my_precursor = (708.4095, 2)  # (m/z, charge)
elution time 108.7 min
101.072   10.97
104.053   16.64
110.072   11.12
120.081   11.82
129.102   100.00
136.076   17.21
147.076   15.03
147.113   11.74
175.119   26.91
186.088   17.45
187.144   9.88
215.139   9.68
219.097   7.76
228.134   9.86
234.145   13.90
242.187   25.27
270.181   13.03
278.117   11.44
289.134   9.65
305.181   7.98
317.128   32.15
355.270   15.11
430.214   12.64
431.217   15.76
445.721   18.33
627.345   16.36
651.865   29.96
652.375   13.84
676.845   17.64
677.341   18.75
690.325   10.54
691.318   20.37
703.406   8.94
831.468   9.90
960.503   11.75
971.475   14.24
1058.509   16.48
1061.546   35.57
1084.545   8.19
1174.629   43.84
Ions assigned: 147.11 y1; 234.15 y2; 305.18 y3; 703.41 y7; 831.47 y8; 960.50 y9; 1061.55 y10; 1174.63 y11; 651.87 y12²⁺; 242.19 b2; 355.27 b3; 129.10 y1-H2O; 101.07 imm Q
Sequence: IKITEQGEVLASK (confidence 0.99)
Calculated mass: 1414.8031 Da
Explained intensity: 45%
Bonds covered: 9 of 12
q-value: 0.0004
Observed mass: 1414.804 Da

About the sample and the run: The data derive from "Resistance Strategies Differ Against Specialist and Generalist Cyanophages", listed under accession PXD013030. Sample conditions: organism: Synechococcus; treatment: cyanophage infection. Cleaved with trypsin. Acquired on Q Exactive with HCD.